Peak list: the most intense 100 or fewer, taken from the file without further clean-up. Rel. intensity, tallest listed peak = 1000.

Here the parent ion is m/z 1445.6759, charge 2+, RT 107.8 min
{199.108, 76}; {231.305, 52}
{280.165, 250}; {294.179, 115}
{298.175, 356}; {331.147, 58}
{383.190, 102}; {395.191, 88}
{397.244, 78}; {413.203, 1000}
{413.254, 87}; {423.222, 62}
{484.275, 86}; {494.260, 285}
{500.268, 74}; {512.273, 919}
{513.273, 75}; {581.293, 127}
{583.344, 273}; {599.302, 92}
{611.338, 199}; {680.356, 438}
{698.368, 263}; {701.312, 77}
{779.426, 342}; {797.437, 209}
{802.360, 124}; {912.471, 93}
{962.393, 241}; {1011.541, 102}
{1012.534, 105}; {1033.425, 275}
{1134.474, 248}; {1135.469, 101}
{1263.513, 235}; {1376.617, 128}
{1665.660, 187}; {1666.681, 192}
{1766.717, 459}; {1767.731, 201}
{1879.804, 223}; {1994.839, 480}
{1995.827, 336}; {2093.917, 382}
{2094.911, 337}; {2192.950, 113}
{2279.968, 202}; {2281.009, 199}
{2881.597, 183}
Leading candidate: VPTVDVSVVDLTC(+57.02)ELETAC(+57.02)TYDEFK
Match confidence: 0.99
Modifications: carbamidomethylation on C13 and carbamidomethylation on C19
Precursor error: +2.5 ppm
Bond coverage: 19 of 24
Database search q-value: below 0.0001
Precursor neutral mass: 2889.337 Da
Order not fixed by the main ion series: V1-T3, C13-E14, Y21-D22, F24-K25
Peak annotations: 294.179: y_2, 423.222: y_3, 701.312: y_5, 802.360: y_6, 962.393: y_7, 1033.425: y_8, 1134.474: y_9, 1263.513: y_10, 1376.617: y_11, 1665.660: y_13, 1766.717: y_14, 1879.804: y_15, 1994.839: y_16, 2093.917: y_17, 2192.950: y_18, 2279.968: y_19, 298.175: b_3, 397.244: b_4, 512.273: b_5, 611.338: b_6, 698.368: b_7, 797.437: b_8, 1011.541: b_10, 280.165: b_3-H2O, 494.260: b_5-H2O, 680.356: b_7-H2O, 779.426: b_8-H2O, 484.275: a_5, 583.344: a_6, 199.108: internal PT, 413.203: internal PTVD, 599.302: internal PTVDVS, 513.273: b_5 isotope, 1135.469: y_9 isotope, 1767.731: y_14 isotope, 1995.827: y_16 isotope, 2094.911: y_17 isotope

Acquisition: This one is from Phaeocystis antarctica. Proteins were subjected to digestion with trypsin. Tandem mass spectra were obtained on Q Exactive.